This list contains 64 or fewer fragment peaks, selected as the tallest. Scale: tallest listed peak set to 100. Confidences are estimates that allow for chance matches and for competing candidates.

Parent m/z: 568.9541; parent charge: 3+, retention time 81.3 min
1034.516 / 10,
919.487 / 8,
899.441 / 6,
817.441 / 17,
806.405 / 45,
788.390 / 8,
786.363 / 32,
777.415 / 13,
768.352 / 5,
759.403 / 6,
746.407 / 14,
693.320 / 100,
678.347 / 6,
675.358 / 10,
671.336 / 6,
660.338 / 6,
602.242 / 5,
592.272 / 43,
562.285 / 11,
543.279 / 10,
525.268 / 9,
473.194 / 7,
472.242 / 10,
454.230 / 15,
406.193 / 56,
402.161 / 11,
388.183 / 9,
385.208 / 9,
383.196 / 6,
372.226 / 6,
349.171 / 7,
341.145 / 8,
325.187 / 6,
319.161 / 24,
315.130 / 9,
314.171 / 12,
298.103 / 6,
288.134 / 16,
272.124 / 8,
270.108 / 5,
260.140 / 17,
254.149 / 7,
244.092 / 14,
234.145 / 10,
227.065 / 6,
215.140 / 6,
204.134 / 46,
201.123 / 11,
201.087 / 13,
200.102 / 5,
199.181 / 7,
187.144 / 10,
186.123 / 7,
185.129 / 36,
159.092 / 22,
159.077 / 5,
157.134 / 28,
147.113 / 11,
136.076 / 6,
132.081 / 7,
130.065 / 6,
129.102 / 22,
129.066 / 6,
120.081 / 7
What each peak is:
mz,ion
147.11,y1
204.13,y2
319.16,y3
406.19,y4
592.27,y5
693.32,y6
806.41,y7
919.49,y8
1034.52,y9
185.13,b2
314.17,b3
385.21,b4
472.24,b5
543.28,b6
671.34,b7
786.36,b8
899.44,b9
129.10,y1-18
186.12,y2-18
388.18,y4-18
788.39,y7-18
454.23,b5-18
525.27,b6-18
768.35,b8-18
157.13,a2
159.08,int. AS
187.14,int. IT-28
200.10,int. AQ
201.09,int. AE
215.14,int. IT
244.09,int. QD
260.14,int. TW-28
272.12,int. AEA
288.13,int. TW
315.13,int. AQD
402.16,int. SAQD
159.09,imm(W)
Possible sequences: {"LAEASAQDLITWSDGK": "99%"}
Molecular formula: C74H117N19O27
Monoisotopic mass: 1703.8366 Da
Bond coverage: 14 of 15
Protein's organism: Streptococcus mutans
Order not shown by the fragments: L1-A2
Probably mixed in: TKEFATVLAALNVDSK (3+, m/z 569.65): y2 234.15, y3 349.17, y5 562.29, b6 678.35, y7 746.41, b7 777.42, y8 817.44

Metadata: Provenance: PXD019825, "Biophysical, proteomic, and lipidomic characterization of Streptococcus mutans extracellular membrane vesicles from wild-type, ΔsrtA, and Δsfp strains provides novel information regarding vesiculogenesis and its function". Sample: Streptococcus mutans serotype C. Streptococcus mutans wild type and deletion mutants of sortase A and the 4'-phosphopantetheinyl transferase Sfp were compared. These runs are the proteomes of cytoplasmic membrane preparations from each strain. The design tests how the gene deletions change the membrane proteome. Sample details: material: cytoplasmic membrane; medium: Terleckyj defined medium; genotype: srtA deletion. Protein digestion was performed with trypsin. Source instrument: Q Exactive HF.